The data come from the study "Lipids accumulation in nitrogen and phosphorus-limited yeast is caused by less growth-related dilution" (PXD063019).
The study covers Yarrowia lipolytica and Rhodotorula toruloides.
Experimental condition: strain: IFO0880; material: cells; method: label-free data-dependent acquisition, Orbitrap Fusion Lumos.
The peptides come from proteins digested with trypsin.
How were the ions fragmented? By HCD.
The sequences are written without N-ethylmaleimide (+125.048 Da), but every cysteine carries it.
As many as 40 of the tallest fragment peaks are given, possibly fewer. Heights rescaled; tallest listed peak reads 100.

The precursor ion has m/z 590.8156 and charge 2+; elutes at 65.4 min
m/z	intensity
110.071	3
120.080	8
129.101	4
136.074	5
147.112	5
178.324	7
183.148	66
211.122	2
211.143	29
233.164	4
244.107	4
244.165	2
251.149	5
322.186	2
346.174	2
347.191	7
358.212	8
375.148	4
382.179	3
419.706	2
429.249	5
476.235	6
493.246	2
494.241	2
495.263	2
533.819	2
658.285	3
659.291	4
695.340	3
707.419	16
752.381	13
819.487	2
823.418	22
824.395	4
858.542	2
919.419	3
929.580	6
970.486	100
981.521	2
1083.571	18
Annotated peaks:
| m/z | ion |
|---|---|
| 120.080 | imm F |
| 129.101 | y1-18 |
| 136.074 | imm Y |
| 147.112 | y1 |
| 183.148 | a2 |
| 211.143 | b2 |
| 347.191 | y3 |
| 358.212 | b3 |
| 429.249 | b4 |
| 476.235 | y4 |
| 752.381 | y6 |
| 823.418 | y7 |
| 970.486 | y8 |
| 1083.571 | y9 |
First choice: PIFAYLEAEK - 0.99
PTMs: none
Chemical formula: C57H85N11O16
Monoisotopic mass: 1179.6176 Da
Cleavages seen: 7 of 9
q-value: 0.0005
Neutral mass: 1179.617 Da